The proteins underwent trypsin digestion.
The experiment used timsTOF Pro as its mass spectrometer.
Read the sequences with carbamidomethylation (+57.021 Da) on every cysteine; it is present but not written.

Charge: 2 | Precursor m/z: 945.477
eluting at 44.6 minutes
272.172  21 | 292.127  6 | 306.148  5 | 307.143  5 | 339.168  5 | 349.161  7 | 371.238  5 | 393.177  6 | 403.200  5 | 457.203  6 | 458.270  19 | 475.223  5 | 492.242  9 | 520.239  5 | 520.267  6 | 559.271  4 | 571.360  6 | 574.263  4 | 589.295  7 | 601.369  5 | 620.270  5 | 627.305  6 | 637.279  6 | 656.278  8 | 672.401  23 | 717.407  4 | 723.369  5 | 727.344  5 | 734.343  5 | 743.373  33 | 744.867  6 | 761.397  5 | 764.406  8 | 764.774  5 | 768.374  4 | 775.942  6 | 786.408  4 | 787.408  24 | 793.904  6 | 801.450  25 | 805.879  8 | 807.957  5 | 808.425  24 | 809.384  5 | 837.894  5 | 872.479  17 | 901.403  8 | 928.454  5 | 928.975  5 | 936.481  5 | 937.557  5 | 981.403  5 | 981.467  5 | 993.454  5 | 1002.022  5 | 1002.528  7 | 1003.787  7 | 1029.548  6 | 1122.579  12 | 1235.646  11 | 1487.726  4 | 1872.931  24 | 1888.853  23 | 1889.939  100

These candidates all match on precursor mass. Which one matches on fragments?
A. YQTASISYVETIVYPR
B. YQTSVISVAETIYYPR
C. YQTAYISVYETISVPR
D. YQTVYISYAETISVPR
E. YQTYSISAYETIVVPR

YQTVYISYAETISVPR, option D.

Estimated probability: 0.90
Matched peaks:
mz,ion
272.172,y2
292.127,b2
371.238,y3
393.177,b3
458.270,y4
475.223,b4-NH3
492.242,b4
571.360,y5
672.401,y6
801.450,y7
872.479,y8
936.481,precursor-H2O(2+)
1122.579,y10
1235.646,y11